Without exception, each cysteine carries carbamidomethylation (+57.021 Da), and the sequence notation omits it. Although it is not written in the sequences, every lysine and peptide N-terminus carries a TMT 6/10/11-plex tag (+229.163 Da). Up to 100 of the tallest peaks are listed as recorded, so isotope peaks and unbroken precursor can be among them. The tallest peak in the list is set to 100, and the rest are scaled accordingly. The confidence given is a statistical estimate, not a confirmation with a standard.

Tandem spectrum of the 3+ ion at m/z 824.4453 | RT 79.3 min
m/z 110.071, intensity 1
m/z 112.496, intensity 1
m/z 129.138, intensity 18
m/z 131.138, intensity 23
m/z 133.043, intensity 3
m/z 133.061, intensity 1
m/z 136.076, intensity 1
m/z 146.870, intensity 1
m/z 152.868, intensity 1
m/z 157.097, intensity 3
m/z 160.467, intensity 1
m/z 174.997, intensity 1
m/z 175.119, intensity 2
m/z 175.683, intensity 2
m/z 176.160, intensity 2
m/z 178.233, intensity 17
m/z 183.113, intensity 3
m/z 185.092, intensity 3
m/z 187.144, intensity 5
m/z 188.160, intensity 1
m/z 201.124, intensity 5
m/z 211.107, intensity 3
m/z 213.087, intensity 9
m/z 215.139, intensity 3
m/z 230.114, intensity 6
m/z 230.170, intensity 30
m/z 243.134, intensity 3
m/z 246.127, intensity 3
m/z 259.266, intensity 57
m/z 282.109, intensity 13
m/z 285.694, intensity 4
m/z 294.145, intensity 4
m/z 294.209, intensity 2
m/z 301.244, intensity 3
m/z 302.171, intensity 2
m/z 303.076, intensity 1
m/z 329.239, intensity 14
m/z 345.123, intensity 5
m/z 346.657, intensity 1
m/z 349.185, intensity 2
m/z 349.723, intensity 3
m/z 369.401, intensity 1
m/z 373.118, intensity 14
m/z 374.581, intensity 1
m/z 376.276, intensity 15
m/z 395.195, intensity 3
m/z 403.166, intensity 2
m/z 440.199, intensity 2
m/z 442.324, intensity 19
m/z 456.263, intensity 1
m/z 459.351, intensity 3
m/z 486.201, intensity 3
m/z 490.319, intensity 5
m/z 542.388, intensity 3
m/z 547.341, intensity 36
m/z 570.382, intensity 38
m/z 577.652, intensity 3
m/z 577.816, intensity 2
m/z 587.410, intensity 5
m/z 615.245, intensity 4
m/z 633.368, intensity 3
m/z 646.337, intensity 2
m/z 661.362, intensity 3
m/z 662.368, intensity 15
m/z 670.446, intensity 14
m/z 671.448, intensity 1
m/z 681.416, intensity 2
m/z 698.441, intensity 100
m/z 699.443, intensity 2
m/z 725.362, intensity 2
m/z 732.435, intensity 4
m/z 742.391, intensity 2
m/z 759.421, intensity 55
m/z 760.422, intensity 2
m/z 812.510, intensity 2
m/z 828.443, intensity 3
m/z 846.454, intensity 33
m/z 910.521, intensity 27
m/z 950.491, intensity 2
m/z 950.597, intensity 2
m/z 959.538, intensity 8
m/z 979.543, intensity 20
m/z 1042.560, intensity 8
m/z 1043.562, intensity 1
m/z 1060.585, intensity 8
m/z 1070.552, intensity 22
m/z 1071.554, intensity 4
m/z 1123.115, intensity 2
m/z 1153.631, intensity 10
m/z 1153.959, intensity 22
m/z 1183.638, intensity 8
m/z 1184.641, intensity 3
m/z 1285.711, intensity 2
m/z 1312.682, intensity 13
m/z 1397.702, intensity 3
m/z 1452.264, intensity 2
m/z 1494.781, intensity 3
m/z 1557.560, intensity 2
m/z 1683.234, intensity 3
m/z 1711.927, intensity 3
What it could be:
1. VLQQPN[Deamidated]CLEVTISPN[Deamidated]GNK 98%
Formula: C101[13C]8H181N25[15N]2O35S | Calculated mass: 2470.3143 Da | Error: -0.1 ppm | Share of listed intensity explained: 71% | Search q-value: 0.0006 | From protein: Spore coat protein E (cotE, P14016) | Position in protein: 107-124 | Taxon: Bacillus subtilis | Neutral mass: 2470.314 Da
Identified fragments:
376.28	y1
490.32	y2
547.34	y3
662.37	y4
759.42	y5
846.45	y6
959.54	y7
1060.59	y8
329.24	b1
442.32	b2
570.38	b3
698.44	b4
910.52	b6
1070.55	b7
1183.64	b8
1312.68	b9
742.39	y5-NH3
828.44	y6-H2O
681.42	b4-NH3
1494.78	b11-H2O
301.24	a1
542.39	a3
670.45	a4
1042.56	a7
157.10	int(SP-CO)
183.11	int(VT-H2O)
185.09	int(SP)
187.14	int(TI-CO)
201.12	int(VT)
213.09	int(PN[Deamidated])
215.14	int(TI)
243.13	int(LE)
302.17	int(TIS)
373.12	int(PN[Deamidated]C)
403.17	int(CLE)
486.20	int(PN[Deamidated]CL)
615.25	int(PN[Deamidated]CLE)
133.04	Imm-C(cam)
230.17	cleaved tag
129.14	tag reporter
131.14	tag reporter
671.45	a4 isotope
699.44	b4 isotope
760.42	y5 isotope
1043.56	a7 isotope
1071.55	b7 isotope
1184.64	b8 isotope

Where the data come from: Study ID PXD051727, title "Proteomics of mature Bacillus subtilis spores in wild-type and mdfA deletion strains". The sample was sourced from Bacillus subtilis PY79. Proteins were proteolysed with trypsin. Instrument: Orbitrap Fusion.